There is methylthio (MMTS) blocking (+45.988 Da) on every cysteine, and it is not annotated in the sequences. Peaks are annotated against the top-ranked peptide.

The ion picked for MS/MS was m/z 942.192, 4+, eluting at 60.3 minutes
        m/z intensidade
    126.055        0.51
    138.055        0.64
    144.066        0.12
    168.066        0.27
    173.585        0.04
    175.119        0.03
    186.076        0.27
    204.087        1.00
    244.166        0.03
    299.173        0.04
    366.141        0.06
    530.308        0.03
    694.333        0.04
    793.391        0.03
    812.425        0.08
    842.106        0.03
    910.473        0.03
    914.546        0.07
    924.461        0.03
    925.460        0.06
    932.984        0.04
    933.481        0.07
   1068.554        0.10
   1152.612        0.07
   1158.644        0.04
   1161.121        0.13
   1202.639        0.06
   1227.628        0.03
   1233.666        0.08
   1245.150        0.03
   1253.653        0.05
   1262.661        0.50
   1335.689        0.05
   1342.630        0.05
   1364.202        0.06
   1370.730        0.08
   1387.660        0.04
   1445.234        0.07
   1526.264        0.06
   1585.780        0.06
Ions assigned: 175.12 is y1 +R | 530.31 is y4 +NIQ | 914.55 is y8 | 1233.67 is y11 +GFD | 1370.73 is y12 +H | 1158.64 is y10-H2O | 138.06 is oxonium HexNAc fragment | 144.07 is oxonium HexNAc fragment | 168.07 is oxonium HexNAc-2H2O | 186.08 is oxonium HexNAc-H2O | 204.09 is oxonium HexNAc | 366.14 is oxonium HexHexNAc | 842.11 is Y1^3 | 1161.12 is Y0^2 | 1262.66 is Y1^2 | 1335.69 is Y1+Fuc^2 | 1364.20 is Y2^2 | 1445.23 is Y3^2 | 1526.26 is Y4^2
Rank 1: LFQPN[Glycan:HexNAc4Hex3Fuc1]HTIHGFDLASINIQR (highly likely)
Modifications: an N-glycan of composition HexNAc4Hex3Fuc1 on N5
Formula: C161H253N35O68
Calculated mass: 3764.7415 Da
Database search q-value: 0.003
Protein: Lactoperoxidase (Lpo, Q5SW46)
Protein positions: 536-555
Taxon: Mus musculus
Neutral mass: 3764.739 Da

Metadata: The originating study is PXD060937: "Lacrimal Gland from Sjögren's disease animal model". The sample originates from Mus musculus. Sample details: material: lacrimal gland; strain: NOR/LtJ (NOD-derived); health: Sjögren's disease model (dry eye); time: 38 weeks of age; extract: urea lysate, S-Trap tryptic digest. Enzyme: trypsin. Instrument: Orbitrap Fusion ETD; fragmentation: HCD.